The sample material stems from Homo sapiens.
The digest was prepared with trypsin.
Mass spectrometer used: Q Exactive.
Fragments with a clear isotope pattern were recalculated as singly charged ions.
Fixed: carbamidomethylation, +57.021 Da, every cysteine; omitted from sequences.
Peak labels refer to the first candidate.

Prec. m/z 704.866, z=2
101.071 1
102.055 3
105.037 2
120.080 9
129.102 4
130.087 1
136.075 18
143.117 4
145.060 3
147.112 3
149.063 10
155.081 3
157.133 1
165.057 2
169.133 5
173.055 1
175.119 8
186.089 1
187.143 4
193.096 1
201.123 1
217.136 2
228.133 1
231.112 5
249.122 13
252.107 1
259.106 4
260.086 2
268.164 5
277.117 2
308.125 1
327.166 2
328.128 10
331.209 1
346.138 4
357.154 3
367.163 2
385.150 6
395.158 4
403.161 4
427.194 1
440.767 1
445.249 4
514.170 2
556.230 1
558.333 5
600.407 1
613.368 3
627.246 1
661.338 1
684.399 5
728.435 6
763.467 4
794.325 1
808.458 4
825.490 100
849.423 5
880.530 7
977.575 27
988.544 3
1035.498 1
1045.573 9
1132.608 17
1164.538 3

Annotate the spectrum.
175.119 -> y1, 331.209 -> y3, 445.249 -> y4, 558.333 -> y5, 728.435 -> y7, 825.490 -> y8, 988.544 -> y9, 1045.573 -> y10, 1132.608 -> y11, 277.117 -> b2, 808.458 -> y8-NH3, 259.106 -> b2-H2O, 346.138 -> b3-H2O, 403.161 -> b4-H2O, 102.055 -> a1, 249.122 -> a2, 145.060 -> int SG, 155.081 -> int PG, 228.133 -> int LN, 268.164 -> int PGL, 308.125 -> int SGY, 120.080 -> imm F, 136.075 -> imm Y

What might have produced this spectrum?
EFSGYPGLLNGVR - 99%

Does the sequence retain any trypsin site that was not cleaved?
Zero missed sites.

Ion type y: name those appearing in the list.
y1, y3, y4, y5, y7, y8, y9, y10 and y11.

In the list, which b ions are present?
b2.